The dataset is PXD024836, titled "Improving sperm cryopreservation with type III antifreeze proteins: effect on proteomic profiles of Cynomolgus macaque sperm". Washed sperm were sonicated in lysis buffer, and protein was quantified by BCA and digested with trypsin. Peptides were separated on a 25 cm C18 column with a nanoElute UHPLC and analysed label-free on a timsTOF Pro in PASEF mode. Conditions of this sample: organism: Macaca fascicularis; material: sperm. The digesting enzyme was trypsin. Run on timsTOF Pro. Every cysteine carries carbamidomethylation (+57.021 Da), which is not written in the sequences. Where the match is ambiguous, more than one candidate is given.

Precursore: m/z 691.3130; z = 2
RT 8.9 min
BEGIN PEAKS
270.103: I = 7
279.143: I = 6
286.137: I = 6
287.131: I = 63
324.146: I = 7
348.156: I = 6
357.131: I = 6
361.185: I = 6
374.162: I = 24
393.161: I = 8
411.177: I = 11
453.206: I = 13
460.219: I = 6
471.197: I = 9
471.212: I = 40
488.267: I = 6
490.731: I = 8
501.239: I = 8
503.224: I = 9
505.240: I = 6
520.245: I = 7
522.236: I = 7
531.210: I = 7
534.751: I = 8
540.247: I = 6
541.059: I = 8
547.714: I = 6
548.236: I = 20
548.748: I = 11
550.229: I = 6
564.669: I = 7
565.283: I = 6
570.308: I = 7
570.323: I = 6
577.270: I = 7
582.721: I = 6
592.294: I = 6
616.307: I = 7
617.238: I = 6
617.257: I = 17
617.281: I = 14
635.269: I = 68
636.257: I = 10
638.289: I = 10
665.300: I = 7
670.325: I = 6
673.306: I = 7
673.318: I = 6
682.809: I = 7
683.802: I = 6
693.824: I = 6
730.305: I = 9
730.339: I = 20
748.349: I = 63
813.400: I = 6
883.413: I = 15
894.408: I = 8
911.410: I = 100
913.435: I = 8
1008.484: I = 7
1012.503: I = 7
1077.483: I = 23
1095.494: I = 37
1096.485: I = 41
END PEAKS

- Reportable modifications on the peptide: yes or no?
  None.

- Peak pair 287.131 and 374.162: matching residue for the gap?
  Between the peaks lies a gap of 87.031, matching serine (S), for which the residue mass is 87.032.

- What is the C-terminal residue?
  It is asparagine (N).

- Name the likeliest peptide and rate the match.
  CLHHSIYPSPGN (prob. 0.99)

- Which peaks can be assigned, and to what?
  270.103: y3-NH3, 287.131: y3, 357.131: y4-NH3, 374.162: y4, 393.161: b3-H2O, 411.177: b3, 453.206: y5-H2O, 471.212: y5, 501.239: internal-HSIY, 548.236: b4, 617.257: b5-H2O, 635.269: b5, 682.809: prec-NH3²⁺, 730.339: b6-H2O, 748.349: b6, 883.413: a7, 911.410: b7, 1077.483: b9-H2O, 1095.494: b9

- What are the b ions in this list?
  b3, b4, b5, b6, b7 and b9.

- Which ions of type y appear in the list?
  y3, y4 and y5.